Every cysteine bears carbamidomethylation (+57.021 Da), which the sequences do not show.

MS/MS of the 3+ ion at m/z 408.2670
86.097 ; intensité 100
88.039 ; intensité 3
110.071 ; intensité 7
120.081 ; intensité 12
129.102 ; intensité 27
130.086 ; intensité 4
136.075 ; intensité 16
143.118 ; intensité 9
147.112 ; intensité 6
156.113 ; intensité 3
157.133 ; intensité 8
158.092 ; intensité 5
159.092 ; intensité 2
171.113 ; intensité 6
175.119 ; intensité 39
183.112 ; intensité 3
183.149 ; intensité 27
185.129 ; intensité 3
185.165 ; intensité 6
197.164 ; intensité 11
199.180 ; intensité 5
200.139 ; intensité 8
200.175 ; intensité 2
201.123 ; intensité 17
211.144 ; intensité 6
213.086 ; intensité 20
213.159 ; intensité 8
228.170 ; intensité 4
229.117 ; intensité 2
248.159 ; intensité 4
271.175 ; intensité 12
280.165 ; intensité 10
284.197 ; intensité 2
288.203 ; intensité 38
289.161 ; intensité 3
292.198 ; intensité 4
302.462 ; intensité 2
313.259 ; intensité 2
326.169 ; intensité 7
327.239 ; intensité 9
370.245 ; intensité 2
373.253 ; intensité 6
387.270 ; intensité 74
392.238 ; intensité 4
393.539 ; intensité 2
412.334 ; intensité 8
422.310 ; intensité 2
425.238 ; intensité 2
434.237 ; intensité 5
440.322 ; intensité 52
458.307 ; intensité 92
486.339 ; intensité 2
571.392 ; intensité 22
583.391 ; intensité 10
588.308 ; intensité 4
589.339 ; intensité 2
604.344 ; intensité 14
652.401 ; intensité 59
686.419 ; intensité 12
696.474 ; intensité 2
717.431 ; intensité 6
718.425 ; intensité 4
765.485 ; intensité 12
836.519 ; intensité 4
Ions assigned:
mz,ion
175.119,y1 +R
288.203,y2 +L
387.270,y3 +V
458.307,y4 +A
571.392,y5 +L
686.419,y6 +D
392.238,y7^2+ +P
228.170,b2 +KV
327.239,b3 +V
440.322,b4 +L
652.401,b6 +PD
765.485,b7 +L
836.519,b8 +A
158.092,y1-17
271.175,y2-17
370.245,y3-17
211.144,b2-17
422.310,b4-18
200.175,a2
143.118,internal AV-28
157.133,internal LA-28
171.113,internal AV
185.129,internal LA
185.165,internal VL-28
201.123,internal DL-28
213.086,internal PD
213.159,internal VL
229.117,internal DL
284.197,internal LAV
326.169,internal LPD
425.238,internal VLPD
86.097,imm(L/I)
88.039,imm(D)
Proposed sequence: KVVLPDLAVLR [very strong]
Modifications: none
Chemical formula: C57H103N15O14
Monoisotopic mass: 1221.7809 Da
Precursor neutral mass: 1221.779 Da
Order taken from the database: K1-V2
Probably co-isolated: NLGLKIPLVVR (3+, m/z 407.94): y3 373.253, y4 486.339, y5 583.391, y6 696.474

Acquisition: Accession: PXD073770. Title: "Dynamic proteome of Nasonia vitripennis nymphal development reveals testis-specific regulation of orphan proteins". Sampled organism(s): Nasonia vitripennis. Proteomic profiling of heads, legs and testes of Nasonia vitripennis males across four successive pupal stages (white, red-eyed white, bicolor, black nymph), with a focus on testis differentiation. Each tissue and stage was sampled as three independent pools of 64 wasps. Peptides were generated by digestion with trypsin. The instrument was Q Exactive HF.